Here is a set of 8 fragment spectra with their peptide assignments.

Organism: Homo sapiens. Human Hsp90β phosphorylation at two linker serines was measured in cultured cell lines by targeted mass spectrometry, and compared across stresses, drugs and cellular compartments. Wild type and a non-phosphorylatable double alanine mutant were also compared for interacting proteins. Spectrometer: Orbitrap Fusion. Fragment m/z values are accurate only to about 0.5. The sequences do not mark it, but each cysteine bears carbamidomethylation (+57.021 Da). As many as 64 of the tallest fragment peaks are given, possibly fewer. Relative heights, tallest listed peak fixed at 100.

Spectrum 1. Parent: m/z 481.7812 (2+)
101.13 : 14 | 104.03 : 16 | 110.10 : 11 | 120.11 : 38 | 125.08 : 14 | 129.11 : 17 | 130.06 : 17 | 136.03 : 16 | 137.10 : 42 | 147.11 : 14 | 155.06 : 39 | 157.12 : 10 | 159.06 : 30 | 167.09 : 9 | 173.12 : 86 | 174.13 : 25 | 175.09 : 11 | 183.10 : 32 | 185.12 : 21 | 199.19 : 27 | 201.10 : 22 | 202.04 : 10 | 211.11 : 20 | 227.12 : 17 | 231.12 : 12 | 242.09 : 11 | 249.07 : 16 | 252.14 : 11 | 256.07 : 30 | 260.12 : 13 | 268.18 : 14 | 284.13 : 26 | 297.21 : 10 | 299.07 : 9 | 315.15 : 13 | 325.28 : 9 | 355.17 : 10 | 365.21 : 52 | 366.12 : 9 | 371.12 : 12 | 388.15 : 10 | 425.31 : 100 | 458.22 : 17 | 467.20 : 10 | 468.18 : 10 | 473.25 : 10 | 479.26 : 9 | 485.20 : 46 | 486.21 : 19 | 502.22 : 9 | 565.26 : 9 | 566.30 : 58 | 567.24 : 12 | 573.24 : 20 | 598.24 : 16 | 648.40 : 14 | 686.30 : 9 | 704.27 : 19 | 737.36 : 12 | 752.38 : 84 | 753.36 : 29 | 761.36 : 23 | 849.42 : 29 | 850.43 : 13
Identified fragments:
155.06 → y1+ +K[+8.0142]
268.18 → y2+ +L
365.21 → y3+ +P
479.26 → y4+ +N
566.30 → y5+ +S
752.38 → y6+ +W
849.42 → y7+ +P
425.31 → y7++
211.11 → b2+ +LP
598.24 → b5+ +WSN
137.10 → y1-H2O+
183.10 → a2+
159.06 → immonium W
366.12 → y3+ M+1
567.24 → y5+ M+1
753.36 → y6+ M+1
850.43 → y7+ M+1
Assignment: LPWSNPLK[+8.0142]
Assignment confidence: very strong, 99%
From protein: tRNA (guanine(6)-N(2))-methyltransferase THUMP3 (THUMPD3, Q9BV44) | Precursor neutral mass: 961.548 Da | Residues whose order the peaks leave open: none

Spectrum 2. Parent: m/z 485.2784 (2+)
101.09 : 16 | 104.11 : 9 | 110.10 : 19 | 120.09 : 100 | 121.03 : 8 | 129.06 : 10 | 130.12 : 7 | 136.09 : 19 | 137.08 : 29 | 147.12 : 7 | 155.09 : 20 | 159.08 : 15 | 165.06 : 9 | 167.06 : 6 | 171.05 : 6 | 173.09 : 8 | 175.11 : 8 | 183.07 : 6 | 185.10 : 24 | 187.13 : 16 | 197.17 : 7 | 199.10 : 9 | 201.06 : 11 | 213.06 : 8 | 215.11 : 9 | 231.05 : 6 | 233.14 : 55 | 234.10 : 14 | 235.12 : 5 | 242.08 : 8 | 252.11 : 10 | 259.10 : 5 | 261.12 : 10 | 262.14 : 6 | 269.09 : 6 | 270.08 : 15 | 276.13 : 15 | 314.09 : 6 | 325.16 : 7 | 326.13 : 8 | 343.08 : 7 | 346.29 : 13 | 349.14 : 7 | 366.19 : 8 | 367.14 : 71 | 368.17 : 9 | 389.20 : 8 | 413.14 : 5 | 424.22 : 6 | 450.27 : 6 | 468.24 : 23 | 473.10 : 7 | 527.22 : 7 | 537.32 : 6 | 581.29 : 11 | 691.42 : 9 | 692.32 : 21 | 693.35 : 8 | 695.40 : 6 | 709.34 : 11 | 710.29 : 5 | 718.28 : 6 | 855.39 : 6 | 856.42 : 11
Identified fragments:
155.09 → y1+ +K[+8.0142]
270.08 → y2+ +D
367.14 → y3+ +P
468.24 → y4+ +T
581.29 → y5+ +I
709.34 → y6+ +Q
856.42 → y7+ +F
261.12 → b2+ +LF
389.20 → b3+ +Q
137.08 → y1-H2O+
252.11 → y2-H2O+
349.14 → y3-H2O+
450.27 → y4-H2O+
692.32 → y6-NH3+
233.14 → a2+
120.09 → immonium F
368.17 → y3+ M+1
693.35 → y6-NH3+ M+1
710.29 → y6+ M+1
Assignment: LFQITPDK[+8.0142]
Assignment confidence: very strong, 99%
From protein: U3 small nucleolar RNA-associated protein 4 homolog (UTP4, Q969X6) | Precursor neutral mass: 968.542 Da | Residues whose order the peaks leave open: none

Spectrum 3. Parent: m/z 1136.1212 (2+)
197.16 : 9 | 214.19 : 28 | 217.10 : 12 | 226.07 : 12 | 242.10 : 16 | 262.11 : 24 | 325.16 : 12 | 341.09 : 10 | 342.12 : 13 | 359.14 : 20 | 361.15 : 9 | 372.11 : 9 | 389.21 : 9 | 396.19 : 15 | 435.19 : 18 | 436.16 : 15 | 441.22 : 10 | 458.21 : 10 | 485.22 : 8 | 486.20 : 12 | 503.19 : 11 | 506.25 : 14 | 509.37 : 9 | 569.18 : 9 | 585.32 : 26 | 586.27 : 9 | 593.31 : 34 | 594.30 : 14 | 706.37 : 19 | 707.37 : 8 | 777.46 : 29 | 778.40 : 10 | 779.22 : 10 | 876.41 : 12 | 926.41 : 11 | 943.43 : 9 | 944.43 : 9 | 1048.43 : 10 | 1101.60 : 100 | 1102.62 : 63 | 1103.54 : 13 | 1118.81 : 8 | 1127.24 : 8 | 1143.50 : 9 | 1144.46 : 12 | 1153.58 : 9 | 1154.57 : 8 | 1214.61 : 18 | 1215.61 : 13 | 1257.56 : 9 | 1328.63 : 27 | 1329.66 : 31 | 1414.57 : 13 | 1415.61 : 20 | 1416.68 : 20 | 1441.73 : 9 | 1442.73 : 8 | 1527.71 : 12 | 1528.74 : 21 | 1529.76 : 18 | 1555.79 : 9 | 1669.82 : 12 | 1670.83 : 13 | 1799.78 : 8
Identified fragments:
359.14 → y3+ +GFK[+8.0142]
506.25 → y4+ +F
593.31 → y5+ +S
706.37 → y6+ +L
777.46 → y7+ +A
876.41 → y8+ +V
1101.60 → y10+ +PQ
1214.61 → y11+ +L
1328.63 → y12+ +N
1441.73 → y13+ +L
1555.79 → y14+ +N
1669.82 → y15+ +N
242.10 → b2+ +QI
389.21 → b3+ +F
503.19 → b4+ +N
943.43 → b8+
341.09 → y3-H2O+
342.12 → y3-NH3+
372.11 → b3-NH3+
485.22 → b4-H2O+
486.20 → b4-NH3+
585.32 → b5-NH3+
926.41 → b8-NH3+
1153.58 → b10-NH3+
214.19 → a2+
361.15 → a3+
1127.24 → p-H2O++
586.27 → b5-NH3+ M+1
594.30 → y5+ M+1
707.37 → y6+ M+1
1102.62 → y10+ M+1
1154.57 → b10-NH3+ M+1
1215.61 → y11+ M+1
1442.73 → y13+ M+1
1670.83 → y15+ M+1
Assignment: QIFNVNNLNLPQVALSFGFK[+8.0142]
Assignment confidence: very strong, 99%
From protein: ATP-dependent RNA helicase DDX18 (DDX18, Q9NVP1) | Precursor neutral mass: 2270.228 Da | Residues whose order the peaks leave open: Q1-I2, P11-Q12, G18-K20

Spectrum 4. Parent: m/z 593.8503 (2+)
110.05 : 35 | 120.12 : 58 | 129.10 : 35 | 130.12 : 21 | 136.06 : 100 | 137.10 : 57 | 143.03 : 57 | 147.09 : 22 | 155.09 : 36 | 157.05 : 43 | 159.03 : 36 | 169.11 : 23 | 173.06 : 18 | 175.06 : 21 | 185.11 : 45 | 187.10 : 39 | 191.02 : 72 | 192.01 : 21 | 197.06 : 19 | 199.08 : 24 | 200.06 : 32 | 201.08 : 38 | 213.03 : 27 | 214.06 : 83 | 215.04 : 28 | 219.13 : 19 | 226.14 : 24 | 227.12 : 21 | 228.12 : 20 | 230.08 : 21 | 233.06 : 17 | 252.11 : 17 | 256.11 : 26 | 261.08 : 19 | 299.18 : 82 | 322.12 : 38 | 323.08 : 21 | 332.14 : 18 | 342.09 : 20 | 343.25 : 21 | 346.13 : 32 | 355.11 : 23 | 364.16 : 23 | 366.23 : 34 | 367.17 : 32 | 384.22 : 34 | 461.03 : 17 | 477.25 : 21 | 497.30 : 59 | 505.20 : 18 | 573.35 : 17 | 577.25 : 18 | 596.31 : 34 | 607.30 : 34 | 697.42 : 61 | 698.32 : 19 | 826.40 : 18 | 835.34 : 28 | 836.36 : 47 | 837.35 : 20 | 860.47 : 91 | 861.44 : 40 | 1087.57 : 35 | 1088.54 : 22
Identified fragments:
155.09 → y1+ +K[+8.0142]
256.11 → y2+ +T
384.22 → y3+ +Q
497.30 → y4+ +L
596.31 → y5+ +V
697.42 → y6+ +T
860.47 → y7+ +Y
1087.57 → y10+ +GGI
157.05 → b2+ +VG
214.06 → b3+ +G
197.06 → b3-NH3+
573.35 → b6-H2O+
129.10 → a2+
299.18 → a4+ or y5++
136.06 → immonium Y
698.32 → y6+ M+1
861.44 → y7+ M+1
1088.54 → y10+ M+1
Assignment: VGGIYTVLQTK[+8.0142]
Assignment confidence: strong, 95%
Precursor neutral mass: 1185.686 Da | Residues whose order the peaks leave open: none

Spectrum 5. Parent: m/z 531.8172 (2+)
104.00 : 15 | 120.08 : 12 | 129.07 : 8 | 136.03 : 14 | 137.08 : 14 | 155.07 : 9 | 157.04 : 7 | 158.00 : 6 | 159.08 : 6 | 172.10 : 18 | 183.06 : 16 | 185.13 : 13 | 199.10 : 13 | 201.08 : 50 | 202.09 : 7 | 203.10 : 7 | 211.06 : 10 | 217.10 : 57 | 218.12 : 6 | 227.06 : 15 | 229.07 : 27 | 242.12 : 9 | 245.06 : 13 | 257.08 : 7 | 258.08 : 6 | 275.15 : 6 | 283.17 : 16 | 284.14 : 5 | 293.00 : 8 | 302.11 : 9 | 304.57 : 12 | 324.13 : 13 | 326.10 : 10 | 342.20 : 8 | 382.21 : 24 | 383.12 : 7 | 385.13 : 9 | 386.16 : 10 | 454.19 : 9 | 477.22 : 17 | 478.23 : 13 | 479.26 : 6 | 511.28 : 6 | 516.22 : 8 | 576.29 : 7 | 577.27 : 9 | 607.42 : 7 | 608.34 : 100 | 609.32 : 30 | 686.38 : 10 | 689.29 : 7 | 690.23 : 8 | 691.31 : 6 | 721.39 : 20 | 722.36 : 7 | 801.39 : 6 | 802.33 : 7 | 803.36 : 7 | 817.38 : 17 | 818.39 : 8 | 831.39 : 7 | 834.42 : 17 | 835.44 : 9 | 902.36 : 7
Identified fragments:
155.07 → y1+ +K[+8.0142]
283.17 → y3+ +GA
382.21 → y4+ +V
511.28 → y5+ +E
608.34 → y6+ +P
304.57 → y6++
721.39 → y7+ +L
834.42 → y8+ +L
229.07 → b2+ +EV
342.20 → b3+ +L
137.08 → y1-H2O+
211.06 → b2-H2O+
324.13 → b3-H2O+
201.08 → a2+
383.12 → y4+ M+1
609.32 → y6+ M+1
722.36 → y7+ M+1
835.44 → y8+ M+1
Assignment: EVLLPEVGAK[+8.0142]
Assignment confidence: very strong, 99%
From protein: Mannosyl-oligosaccharide glucosidase (MOGS, Q13724) | Precursor neutral mass: 1061.620 Da | Residues whose order the peaks leave open: E1-V2, G8-A9

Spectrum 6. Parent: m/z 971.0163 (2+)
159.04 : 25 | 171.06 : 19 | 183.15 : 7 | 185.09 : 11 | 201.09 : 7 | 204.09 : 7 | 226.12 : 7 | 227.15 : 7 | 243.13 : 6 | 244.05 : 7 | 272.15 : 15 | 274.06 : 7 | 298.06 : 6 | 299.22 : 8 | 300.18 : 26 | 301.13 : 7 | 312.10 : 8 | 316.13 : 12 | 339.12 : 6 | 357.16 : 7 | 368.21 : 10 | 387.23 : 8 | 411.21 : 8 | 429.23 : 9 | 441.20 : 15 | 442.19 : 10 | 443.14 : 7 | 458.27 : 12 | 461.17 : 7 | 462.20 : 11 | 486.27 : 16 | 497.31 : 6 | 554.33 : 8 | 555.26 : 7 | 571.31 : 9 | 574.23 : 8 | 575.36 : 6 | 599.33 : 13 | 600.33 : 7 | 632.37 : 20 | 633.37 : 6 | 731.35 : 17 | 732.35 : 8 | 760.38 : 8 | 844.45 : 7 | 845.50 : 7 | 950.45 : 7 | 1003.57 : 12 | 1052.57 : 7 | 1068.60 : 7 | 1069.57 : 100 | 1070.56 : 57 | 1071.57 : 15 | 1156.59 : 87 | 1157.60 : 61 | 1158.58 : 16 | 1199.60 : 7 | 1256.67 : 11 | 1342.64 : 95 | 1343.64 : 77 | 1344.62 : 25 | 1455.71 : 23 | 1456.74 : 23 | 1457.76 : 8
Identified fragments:
185.09 → y1+ +R[+10.0083]
299.22 → y2+ +N
462.20 → y3+ +Y
632.37 → y5+ +GL
731.35 → y6+ +V
1069.57 → y9+ +PQI
1156.59 → y10+ +S
1342.64 → y11+ +W
1455.71 → y12+ +L
171.06 → b2+ +GL
300.18 → b3+ +E
486.27 → b4+ +W
599.33 → b5+ +L
1052.57 → y9-NH3+
272.15 → a3+
458.27 → a4+
571.31 → a5+
159.04 → immonium W
633.37 → y5+ M+1
732.35 → y6+ M+1
1070.56 → y9+ M+1
1157.60 → y10+ M+1
1343.64 → y11+ M+1
1456.74 → y12+ M+1
Assignment: GLEWLWSPQIVGLYNR[+10.0083]
Assignment confidence: very strong, 99%
From protein: Plakophilin-3 (PKP3, Q9Y446) | Precursor neutral mass: 1940.018 Da | Residues whose order the peaks leave open: G1-L2, P8-I10, G12-L13

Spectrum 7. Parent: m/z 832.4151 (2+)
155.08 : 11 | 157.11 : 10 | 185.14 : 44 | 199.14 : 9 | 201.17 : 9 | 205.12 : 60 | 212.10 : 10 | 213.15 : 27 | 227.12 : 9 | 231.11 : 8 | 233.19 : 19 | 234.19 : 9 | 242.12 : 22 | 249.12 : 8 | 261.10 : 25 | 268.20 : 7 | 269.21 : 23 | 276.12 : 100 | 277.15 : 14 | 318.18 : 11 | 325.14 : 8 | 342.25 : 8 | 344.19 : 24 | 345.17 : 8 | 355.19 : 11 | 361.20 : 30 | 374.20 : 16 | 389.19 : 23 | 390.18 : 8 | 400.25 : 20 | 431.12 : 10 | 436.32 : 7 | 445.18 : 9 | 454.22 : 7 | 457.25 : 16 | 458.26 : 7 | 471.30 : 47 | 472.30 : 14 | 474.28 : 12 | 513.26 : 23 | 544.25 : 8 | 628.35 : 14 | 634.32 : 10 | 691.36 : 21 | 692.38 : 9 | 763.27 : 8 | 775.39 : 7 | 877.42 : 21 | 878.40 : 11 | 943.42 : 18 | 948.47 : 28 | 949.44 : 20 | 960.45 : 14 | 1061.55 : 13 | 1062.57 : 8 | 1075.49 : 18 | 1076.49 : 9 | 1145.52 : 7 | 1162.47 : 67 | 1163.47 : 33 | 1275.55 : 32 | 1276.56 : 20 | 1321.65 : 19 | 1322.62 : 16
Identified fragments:
155.08 → y1+ +K[+8.0142]
269.21 → y2+ +N
400.25 → y3+ +M
513.26 → y4+ +L
628.35 → y5+ +D
775.39 → y6+ +F
960.45 → y8+ +QG
1075.49 → y9+ +D
1162.47 → y10+ +S
1275.55 → y11+ +L
205.12 → b2+ +FG
276.12 → b3+ +A
389.19 → b4+ +L
943.42 → y8-NH3+
1145.52 → y10-NH3+
361.20 → a4+
474.28 → a5+
390.18 → b4+ M+1
1076.49 → y9+ M+1
1163.47 → y10+ M+1
1276.56 → y11+ M+1
Assignment: FGALLSDQGFDLMNK[+8.0142]
Assignment confidence: very strong, 99%
Precursor neutral mass: 1662.816 Da | Residues whose order the peaks leave open: F1-G2, Q8-G9

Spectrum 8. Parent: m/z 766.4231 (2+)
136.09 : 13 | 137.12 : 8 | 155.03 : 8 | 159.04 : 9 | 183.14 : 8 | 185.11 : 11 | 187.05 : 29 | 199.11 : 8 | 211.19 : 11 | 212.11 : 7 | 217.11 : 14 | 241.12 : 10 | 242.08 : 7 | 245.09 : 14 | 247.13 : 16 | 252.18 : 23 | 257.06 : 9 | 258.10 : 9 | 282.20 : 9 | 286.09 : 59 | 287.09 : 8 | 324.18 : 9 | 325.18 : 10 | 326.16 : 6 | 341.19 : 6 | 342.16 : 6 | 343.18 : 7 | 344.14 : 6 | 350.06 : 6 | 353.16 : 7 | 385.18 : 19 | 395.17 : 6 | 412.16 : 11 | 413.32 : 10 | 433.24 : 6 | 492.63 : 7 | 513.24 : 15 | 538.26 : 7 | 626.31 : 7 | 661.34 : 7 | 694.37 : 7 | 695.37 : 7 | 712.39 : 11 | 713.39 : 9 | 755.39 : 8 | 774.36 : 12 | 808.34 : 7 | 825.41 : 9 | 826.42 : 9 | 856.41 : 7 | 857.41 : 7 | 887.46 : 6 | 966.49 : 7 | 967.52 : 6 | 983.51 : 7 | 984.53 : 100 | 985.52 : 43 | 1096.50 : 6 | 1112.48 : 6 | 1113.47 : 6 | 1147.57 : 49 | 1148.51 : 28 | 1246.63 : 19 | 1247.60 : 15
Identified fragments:
185.11 → y1+ +R[+10.0083]
433.24 → y3+ +FT
661.34 → y5+ +VE
774.36 → y6+ +L
887.46 → y7+ +I
984.53 → y8+ +P
1147.57 → y9+ +Y
187.05 → b2+ +DA
385.18 → b4+ +VV
966.49 → y8-H2O+
159.04 → a2+
258.10 → a3+
286.09 → y2+ or b3+
1246.63 → y10+ or b11+
136.09 → immonium Y
985.52 → y8+ M+1
1148.51 → y9+ M+1
Assignment: DAVVYPILVEFTR[+10.0083]
Assignment confidence: very strong, 99%
From protein: Hypoxia up-regulated protein 1 (HYOU1, Q9Y4L1) | Precursor neutral mass: 1530.832 Da | Residues whose order the peaks leave open: D1-A2, V9-E10, F11-T12